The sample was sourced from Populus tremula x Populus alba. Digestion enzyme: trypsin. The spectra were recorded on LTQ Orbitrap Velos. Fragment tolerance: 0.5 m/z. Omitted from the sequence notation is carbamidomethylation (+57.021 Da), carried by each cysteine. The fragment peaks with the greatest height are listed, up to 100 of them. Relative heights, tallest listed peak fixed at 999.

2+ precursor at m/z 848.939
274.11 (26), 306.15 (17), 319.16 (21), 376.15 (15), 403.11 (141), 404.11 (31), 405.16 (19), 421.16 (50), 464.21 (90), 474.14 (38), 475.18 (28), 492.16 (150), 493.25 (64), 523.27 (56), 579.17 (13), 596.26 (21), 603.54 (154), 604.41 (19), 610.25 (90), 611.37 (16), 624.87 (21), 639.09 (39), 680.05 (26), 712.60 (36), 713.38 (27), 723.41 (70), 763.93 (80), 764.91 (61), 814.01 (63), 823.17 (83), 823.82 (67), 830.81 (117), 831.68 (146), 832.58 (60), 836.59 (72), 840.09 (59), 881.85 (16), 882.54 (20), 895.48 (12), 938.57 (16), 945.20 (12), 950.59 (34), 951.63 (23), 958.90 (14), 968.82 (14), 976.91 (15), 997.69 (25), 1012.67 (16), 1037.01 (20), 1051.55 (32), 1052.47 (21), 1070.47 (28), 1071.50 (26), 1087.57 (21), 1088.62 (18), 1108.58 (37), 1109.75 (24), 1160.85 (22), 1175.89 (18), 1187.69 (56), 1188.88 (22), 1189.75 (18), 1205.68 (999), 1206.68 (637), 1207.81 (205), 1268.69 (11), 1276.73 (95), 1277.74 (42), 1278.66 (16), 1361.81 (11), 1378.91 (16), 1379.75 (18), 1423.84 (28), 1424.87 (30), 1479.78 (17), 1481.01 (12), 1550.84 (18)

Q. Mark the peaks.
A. 319.16 is y3 +TAK | 523.27 is y5 +GF | 610.25 is y6 +S | 723.41 is y7 +L | 836.59 is y8 +L | 950.59 is y9 +N | 1051.55 is y10 +T | 1108.58 is y11 +G | 1205.68 is y12 +P | 603.54 is y12^2 | 1276.73 is y13 +A | 1423.84 is y14 +F | 712.60 is y14^2 | 274.11 is b2 +WS | 421.16 is b3 +F | 492.16 is b4 +A | 1087.57 is b10 | 1187.69 is y12-H2O | 403.11 is b3-H2O | 474.14 is b4-H2O | 1070.47 is b10-NH3 | 464.21 is a4 | 840.09 is p-H2O^2 | 493.25 is b4 isotope | 611.37 is y6 isotope | 951.63 is y9 isotope | 1052.47 is y10 isotope | 1088.62 is b10 isotope | 1109.75 is y11 isotope | 1188.88 is y12-H2O isotope | 1206.68 is y12 isotope | 1277.74 is y13 isotope | 1424.87 is y14 isotope

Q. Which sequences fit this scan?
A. WSFAPGTNLLSGFTAK
Conf.: 0.99